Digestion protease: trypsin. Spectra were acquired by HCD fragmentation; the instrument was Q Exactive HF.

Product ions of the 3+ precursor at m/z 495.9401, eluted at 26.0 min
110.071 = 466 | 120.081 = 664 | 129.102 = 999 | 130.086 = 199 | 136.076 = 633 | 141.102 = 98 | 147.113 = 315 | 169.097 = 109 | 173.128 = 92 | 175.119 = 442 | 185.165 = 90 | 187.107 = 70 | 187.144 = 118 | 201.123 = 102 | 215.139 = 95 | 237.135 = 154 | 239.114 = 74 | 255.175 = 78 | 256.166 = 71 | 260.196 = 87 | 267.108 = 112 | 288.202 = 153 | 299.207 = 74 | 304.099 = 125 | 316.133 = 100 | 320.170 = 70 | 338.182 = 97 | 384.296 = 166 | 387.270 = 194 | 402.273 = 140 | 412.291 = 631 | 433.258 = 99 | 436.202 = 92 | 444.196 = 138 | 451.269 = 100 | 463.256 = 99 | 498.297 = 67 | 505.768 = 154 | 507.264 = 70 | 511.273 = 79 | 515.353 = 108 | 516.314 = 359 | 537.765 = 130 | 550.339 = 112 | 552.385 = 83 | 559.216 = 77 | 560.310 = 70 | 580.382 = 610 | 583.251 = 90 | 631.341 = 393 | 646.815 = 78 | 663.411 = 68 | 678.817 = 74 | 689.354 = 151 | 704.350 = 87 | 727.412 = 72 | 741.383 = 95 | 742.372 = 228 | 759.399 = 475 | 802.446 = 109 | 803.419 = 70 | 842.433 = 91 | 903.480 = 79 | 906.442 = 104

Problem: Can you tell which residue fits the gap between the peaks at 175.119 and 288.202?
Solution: Measured gap 113.083 versus residue mass 113.084: a match to leucine or isoleucine (L/I).

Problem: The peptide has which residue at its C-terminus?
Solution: Arginine, R.

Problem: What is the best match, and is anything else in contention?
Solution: KGLIPAM(ox)QDEVIR (99%)

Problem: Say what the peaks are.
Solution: 141.10: b3-H2O 2+; 169.10: b2-NH3; 175.12: y1; 255.18: b5 2+; 288.20: y2; 299.21: b3; 316.13: internal-PAM(ox); 384.30: a4; 387.27: y3; 412.29: b4; 498.30: y4-H2O; 505.77: y9-CH4SO 2+; 516.31: y4; 537.77: y9 2+; 552.39: a6; 559.22: internal-PAM(ox)QD; 580.38: b6; 631.34: y5; 727.41: b7; 741.38: y6-H2O; 742.37: y6-NH3; 759.40: y6; 842.43: y7-CH4SO; 906.44: y7

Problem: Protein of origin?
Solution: EF-hand domain-containing protein (PMEA_00009191, A0AAU9WPM9, Pocillopora meandrina), residues 551 to 563.